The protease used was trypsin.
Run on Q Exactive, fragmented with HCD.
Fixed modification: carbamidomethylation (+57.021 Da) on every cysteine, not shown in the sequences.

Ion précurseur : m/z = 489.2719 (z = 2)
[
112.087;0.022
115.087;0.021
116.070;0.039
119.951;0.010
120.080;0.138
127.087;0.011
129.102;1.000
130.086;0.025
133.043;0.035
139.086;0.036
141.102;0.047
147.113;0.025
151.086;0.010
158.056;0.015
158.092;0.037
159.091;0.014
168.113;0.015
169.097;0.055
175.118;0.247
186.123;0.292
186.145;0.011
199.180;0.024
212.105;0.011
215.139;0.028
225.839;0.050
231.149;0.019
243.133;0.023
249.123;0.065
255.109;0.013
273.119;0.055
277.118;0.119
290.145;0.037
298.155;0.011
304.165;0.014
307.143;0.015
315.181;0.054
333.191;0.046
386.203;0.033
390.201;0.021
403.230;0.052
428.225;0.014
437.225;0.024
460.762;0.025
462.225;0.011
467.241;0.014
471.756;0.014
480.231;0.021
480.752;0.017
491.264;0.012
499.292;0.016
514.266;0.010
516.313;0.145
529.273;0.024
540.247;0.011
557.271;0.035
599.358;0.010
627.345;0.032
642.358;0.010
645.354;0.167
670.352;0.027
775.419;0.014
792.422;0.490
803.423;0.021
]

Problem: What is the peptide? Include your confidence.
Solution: GKFELLDR
Estimated probability: 99%
Alternative assignments: none in contention

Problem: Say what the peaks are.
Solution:
175.118 y1
290.145 y2
403.230 y3
516.313 y4
645.354 y5
792.422 y6
460.762 y7^2+
186.123 b2
333.191 b3
803.423 b7
158.092 y1-17
273.119 y2-17
386.203 y3-17
627.345 y5-18
168.113 b2-18
169.097 b2-17
315.181 b3-18
215.139 internal-EL-28
243.133 internal-EL
249.123 internal-FE-28
277.118 internal-FE
390.201 internal-FEL
112.087 imm R-17
120.080 imm F